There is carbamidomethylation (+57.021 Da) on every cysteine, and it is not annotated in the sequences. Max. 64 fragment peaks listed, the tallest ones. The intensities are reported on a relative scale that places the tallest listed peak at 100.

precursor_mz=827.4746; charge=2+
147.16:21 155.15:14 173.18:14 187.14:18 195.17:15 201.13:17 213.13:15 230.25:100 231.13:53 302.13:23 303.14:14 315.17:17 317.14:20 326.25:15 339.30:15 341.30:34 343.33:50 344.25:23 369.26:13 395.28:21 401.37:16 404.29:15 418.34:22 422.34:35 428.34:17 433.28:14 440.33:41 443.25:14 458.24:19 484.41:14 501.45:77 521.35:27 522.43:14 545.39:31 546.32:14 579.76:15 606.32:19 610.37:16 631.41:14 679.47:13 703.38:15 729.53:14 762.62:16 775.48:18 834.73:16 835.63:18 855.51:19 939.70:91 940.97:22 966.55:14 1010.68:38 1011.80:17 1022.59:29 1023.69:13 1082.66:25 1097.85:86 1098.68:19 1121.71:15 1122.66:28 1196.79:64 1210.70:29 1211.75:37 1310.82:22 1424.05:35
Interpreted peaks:
- 147.16: y1
- 404.29: y4
- 501.45: y5
- 939.70: y9
- 1010.68: y10
- 1097.85: y11
- 1196.79: y12
- 187.14: b2
- 458.24: b5
- 484.41: y5-17
- 341.30: b4-18
- 440.33: b5-18
- 230.25: a3
- 1011.80: y10 iso1
- 1098.68: y11 iso1
Leading candidate: SVATVVSAPVLEPGTVK
Probability: 99%
Formula: C74H128N18O24
Calculated monoisotopic mass: 1652.9349 Da
Explained intensity: 39%
Bonds covered: 8 of 16
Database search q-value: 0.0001
Protein: Hexagonally packed intermediate-layer surface protein (hpi, P56867)
Taxon: Deinococcus radiodurans
Observed mass: 1652.935 Da

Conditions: The peptides come from proteins digested with trypsin. Fragment ions were generated by HCD. Low-resolution MS/MS; allow 0.5 m/z on fragment masses.